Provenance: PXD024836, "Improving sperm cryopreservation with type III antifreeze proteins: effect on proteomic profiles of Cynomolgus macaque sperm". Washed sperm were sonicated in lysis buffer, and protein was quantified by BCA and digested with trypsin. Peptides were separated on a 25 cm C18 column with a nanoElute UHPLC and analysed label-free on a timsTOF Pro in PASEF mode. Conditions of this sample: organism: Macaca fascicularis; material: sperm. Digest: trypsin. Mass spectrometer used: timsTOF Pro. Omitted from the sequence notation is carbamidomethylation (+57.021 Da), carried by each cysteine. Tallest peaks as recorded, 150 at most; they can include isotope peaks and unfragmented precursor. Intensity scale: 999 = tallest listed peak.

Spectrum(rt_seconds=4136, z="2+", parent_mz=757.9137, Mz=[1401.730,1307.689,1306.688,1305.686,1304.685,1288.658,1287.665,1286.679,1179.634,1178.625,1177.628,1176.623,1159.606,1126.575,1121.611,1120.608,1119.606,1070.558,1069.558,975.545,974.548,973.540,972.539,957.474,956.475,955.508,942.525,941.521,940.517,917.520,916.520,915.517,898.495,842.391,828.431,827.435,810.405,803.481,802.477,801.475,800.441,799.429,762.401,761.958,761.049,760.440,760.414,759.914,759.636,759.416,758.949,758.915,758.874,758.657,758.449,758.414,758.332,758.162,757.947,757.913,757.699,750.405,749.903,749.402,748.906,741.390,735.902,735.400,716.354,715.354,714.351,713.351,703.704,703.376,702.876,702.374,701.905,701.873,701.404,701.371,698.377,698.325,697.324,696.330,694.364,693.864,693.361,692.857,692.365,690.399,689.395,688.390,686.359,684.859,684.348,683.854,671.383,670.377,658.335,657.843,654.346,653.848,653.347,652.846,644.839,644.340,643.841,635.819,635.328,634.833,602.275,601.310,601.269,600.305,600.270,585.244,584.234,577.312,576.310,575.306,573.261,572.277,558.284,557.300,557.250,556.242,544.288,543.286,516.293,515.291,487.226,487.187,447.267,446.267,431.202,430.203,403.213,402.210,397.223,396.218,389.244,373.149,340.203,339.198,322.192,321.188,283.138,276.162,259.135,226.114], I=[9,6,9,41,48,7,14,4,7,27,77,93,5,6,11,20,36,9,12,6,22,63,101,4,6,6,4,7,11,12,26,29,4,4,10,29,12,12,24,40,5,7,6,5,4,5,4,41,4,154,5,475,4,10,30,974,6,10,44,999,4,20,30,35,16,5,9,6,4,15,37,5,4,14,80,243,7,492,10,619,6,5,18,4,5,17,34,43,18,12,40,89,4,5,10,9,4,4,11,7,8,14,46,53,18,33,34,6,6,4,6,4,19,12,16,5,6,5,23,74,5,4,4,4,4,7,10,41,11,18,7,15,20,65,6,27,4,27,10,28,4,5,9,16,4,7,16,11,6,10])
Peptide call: IPQGFGNLLEGLTR
Probability: 0.99
Runners-up: -
Modifications: none
Chemical formula: C68H111N19O20
Monoisotopic mass: 1513.8253 Da
Bond coverage: 12 of 13
Residues the ladder does not order: T13-R14
Assigned peaks: 276.162 = y2; 389.244 = y3; 446.267 = y4; 575.306 = y5; 688.390 = y6; 801.475 = y7; 915.517 = y8; 972.539 = y9; 1119.606 = y10; 1176.623 = y11; 1304.685 = y12; 652.846 = y12++; 1401.730 = y13; 701.371 = y13++; 339.198 = b3; 396.218 = b4; 543.286 = b5; 600.305 = b6; 714.351 = b7; 827.435 = b8; 940.517 = b9; 1069.558 = b10; 1126.575 = b11; 259.135 = y2-NH3; 557.300 = y5-H2O; 558.284 = y5-NH3; 670.377 = y6-H2O; 898.495 = y8-NH3; 955.508 = y9-NH3; 1159.606 = y11-NH3; 1286.679 = y12-H2O; 1287.665 = y12-NH3; 643.841 = y12-H2O++; 692.365 = y13-H2O++; 692.857 = y13-NH3++; 321.188 = b3-H2O; 697.324 = b7-NH3; 810.405 = b8-NH3; 515.291 = a5; 686.359 = a7; 748.906 = precursor-H2O++; 749.402 = precursor-NH3++; 757.913 = precursor++; 226.114 = int(PQ); 283.138 = int(PQG); 430.203 = int(PQGF); 487.226 = int(PQGFG); 601.269 = int(PQGFGN); 397.223 = b4 M+1; 431.202 = int(PQGF) M+1; 447.267 = y4 M+1; 516.293 = a5 M+1; 544.288 = b5 M+1; 576.310 = y5 M+1; 577.312 = y5 M+2; 601.310 = b6 M+1; 602.275 = int(PQGFGN) M+1; 644.340 = y12-H2O++ M+1; 644.839 = y12-H2O++ M+2; 653.347 = y12++ M+1; 653.848 = y12++ M+2; 654.346 = y12++ M+3; 689.395 = y6 M+1; 690.399 = y6 M+2; 693.361 = y13-NH3++ M+1; 693.864 = y13-NH3++ M+2; 694.364 = y13-NH3++ M+3; 698.325 = b7-NH3 M+1; 701.873 = y13++ M+1; 702.374 = y13++ M+2; 702.876 = y13++ M+3; 715.354 = b7 M+1; 716.354 = b7 M+2; 749.903 = precursor-NH3++ M+1; 750.405 = precursor-NH3++ M+2; 802.477 = y7 M+1; 803.481 = y7 M+2; 828.431 = b8 M+1; 916.520 = y8 M+1; 917.520 = y8 M+2; 941.521 = b9 M+1; 942.525 = b9 M+2; 973.540 = y9 M+1; 974.548 = y9 M+2; 975.545 = y9 M+3; 1070.558 = b10 M+1; 1120.608 = y10 M+1; 1121.611 = y10 M+2; 1177.628 = y11 M+1; 1178.625 = y11 M+2; 1179.634 = y11 M+3; 1288.658 = y12-NH3 M+1; 1305.686 = y12 M+1; 1306.688 = y12 M+2; 1307.689 = y12 M+3